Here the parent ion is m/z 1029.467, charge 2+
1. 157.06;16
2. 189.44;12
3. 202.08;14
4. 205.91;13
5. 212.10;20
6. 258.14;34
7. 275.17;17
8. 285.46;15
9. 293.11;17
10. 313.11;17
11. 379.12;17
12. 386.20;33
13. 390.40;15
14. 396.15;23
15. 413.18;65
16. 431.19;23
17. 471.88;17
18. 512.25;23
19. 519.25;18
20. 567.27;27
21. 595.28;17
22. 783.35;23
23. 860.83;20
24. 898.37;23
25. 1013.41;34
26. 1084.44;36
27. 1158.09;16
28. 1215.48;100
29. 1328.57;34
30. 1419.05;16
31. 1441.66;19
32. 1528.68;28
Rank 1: SNQTVSLIMADDSEYEQK - 0.99
Molecular formula: C85H136N22O35S; Matched intensity: 71%; Protein: Efflux transporter, RND family, MFP subunit (Fjoh_3228, A5FEW7); Species: Flavobacterium johnsoniae
Ions assigned:
- b2, 202.08
- y2-NH3, 258.14
- y2, 275.17
- internal EY, 293.11
- b3-NH3, 313.11
- y3-H2O, 386.20
- b4-H2O, 413.18
- b4, 431.19
- b5-H2O, 512.25
- y4, 567.27
- y6, 783.35
- y7, 898.37
- y8, 1013.41
- y9, 1084.44
- y10, 1215.48
- y11, 1328.57
- y12, 1441.66
- y13, 1528.68

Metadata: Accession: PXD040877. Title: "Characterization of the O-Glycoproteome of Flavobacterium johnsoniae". The specimen is from Flavobacterium johnsoniae UW101. Recorded for this sample: strain: UW101; extract: SDS-PAGE gel bands, trypsin digest. The proteins had been digested by trypsin. The data come from Orbitrap Fusion Lumos.